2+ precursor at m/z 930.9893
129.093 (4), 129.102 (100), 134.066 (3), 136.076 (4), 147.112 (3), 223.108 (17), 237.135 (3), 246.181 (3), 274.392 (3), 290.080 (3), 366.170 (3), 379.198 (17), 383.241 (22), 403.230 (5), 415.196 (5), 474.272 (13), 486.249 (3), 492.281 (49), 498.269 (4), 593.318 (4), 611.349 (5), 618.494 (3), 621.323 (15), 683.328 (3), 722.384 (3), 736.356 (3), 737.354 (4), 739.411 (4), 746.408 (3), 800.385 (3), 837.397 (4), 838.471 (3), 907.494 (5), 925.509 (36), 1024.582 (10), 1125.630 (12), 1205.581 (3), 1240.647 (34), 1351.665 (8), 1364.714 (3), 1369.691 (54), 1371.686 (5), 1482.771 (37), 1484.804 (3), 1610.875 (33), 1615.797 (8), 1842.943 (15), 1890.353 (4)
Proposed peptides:
- SYKIEDTVSVQLDHVK, probability 99%
PTMs: none
Formula: C82H133N21O28
Precursor mass error: +0.6 ppm
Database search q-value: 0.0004
From protein: Lysosome-associated membrane glycoprotein 5 (NEMVEDRAFT_v1g232242, A7RTH6)
Residues: 181-196
Taxon: Nematostella vectensis
Observed mass: 1859.964 Da
Interpreted peaks:
y1-H2O: 129.102
imm. Y: 136.076
y1: 147.112
a2: 223.108
int(HV): 237.135
y2: 246.181
b3: 379.198
y3: 383.241
b4-H2O: 474.272
b4: 492.281
y4: 498.269
y5: 611.349
b5: 621.323
y6-NH3: 722.384
b6: 736.356
y6: 739.411
b7: 837.397
y7: 838.471
y8-H2O: 907.494
y8: 925.509
y9: 1024.582
y10: 1125.630
y11: 1240.647
y12-H2O: 1351.665
y12: 1369.691
y13: 1482.771
y14: 1610.875
b14: 1615.797

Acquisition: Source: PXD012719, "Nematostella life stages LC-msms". The sample derives from Nematostella vectensis. Protease: trypsin. The instrument used was Q Exactive. Fragments with a clear isotope pattern were recalculated as singly charged ions.